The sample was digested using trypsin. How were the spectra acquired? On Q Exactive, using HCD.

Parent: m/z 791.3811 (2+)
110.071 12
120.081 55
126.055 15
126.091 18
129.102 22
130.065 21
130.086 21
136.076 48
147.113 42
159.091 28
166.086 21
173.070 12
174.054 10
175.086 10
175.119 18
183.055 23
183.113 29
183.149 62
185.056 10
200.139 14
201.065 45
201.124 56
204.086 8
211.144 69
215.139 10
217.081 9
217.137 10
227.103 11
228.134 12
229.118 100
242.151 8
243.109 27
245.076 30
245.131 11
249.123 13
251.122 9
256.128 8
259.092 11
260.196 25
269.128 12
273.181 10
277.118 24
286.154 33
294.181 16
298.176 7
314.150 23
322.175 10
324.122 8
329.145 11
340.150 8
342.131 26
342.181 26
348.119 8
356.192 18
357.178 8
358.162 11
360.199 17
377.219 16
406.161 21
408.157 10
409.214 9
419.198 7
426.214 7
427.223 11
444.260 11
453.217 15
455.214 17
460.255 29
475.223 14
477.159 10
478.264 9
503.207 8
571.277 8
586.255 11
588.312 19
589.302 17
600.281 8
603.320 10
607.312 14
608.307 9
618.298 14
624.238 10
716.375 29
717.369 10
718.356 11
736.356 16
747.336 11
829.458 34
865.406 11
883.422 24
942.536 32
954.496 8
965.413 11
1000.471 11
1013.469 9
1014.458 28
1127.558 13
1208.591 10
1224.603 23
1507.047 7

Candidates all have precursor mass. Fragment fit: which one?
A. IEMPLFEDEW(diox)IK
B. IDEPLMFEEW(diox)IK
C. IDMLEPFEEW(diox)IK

Option B: IDEPLMFEEW(diox)IK. Matched fragment ions of the b and y series: 5 for A, 12 for B and 7 for C.

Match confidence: high, 90%
Fragment matches: 120.081 [imm(F)]; 129.102 [y1-H2O]; 130.086 [y1-NH3]; 147.113 [y1]; 159.091 [imm(W)]; 201.124 [a2]; 229.118 [b2]; 260.196 [y2]; 324.122 [DEP-H2O internal]; 340.150 [b3-H2O]; 342.131 [DEP internal]; 358.162 [b3]; 406.161 [FEE internal]; 408.157 [MFE internal]; 427.223 [a4]; 455.214 [b4]; 460.255 [y3-H2O]; 477.159 [EEW(diox) internal]; 478.264 [y3]; 589.302 [y4-H2O]; 607.312 [y4]; 618.298 [PLMFE internal]; 736.356 [y5]; 747.336 [PLMFEE internal]; 865.406 [y6-H2O]; 883.422 [y6]; 1014.458 [y7]; 1127.558 [y8]; 1224.603 [y9]